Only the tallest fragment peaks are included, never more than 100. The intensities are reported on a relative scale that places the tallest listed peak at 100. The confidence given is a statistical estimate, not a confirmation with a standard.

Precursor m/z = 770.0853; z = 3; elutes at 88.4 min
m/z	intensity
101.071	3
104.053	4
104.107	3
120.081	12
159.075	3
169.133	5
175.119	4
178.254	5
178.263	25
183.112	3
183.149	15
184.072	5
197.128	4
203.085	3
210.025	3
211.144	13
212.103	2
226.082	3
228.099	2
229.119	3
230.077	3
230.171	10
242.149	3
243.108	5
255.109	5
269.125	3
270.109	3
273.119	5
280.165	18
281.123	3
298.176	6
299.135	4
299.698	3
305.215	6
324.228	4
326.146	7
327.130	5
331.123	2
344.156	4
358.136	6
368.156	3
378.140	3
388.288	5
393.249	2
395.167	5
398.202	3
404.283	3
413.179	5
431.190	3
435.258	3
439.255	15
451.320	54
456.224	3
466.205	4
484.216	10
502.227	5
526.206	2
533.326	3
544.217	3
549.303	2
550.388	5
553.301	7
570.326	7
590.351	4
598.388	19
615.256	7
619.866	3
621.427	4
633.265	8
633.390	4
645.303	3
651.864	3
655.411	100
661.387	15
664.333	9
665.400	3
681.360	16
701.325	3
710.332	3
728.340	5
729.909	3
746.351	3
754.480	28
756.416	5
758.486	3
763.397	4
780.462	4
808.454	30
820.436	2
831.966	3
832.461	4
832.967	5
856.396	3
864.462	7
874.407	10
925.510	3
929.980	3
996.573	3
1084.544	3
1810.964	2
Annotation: 655.411: y3 | 451.320: y1 | 754.480: y4 | 598.388: y2 | 681.360: internal-PLLDNQ | 439.255: internal-PLLD | 183.149: internal-PL-CO | 211.144: internal-PL | 120.081: imm. F | 484.216: b7-H2O | 874.407: b10 | 633.265: b8 | 326.146: b5-H2O | 553.301: internal-PLLDN | 615.256: b8-H2O | 305.215: cleaved tag | 358.136: internal-DNQ | 413.179: b6-H2O | 728.340: b9-H2O | 273.119: b4 | 243.108: internal-NQ | 255.109: b4-H2O | 502.227: b7 | 104.053: imm. M | 324.228: internal-PLL | 344.156: b5 | 242.149: internal-LQ | 856.396: b10-H2O | 230.077: internal-DN | 101.071: a2 | 996.573: y6 | 299.698: y2 2+ | 203.085: internal-AM | 431.190: b6 | 229.119: internal-LD | 746.351: b9 | 159.075: internal-SA | 1084.544: b12
Leading candidate: AGGSASAMLQPLLDNQVGFK(tmtpro) (prob. 99%)
Mods: a TMTpro tag on K20; Chemical formula: C95[13C]7H167N25[15N]2O31S; Explained intensity: 57%; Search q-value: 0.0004; Protein: Proteasome subunit beta type-1 (Psmb1, O09061); Protein positions: 164-183; Observed mass: 2307.234 Da

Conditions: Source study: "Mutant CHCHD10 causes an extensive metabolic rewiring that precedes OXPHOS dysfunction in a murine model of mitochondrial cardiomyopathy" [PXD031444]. Sample origin: Mus musculus. Sample conditions: material: heart. The sample was digested using trypsin. Acquired on Orbitrap Fusion Lumos with HCD.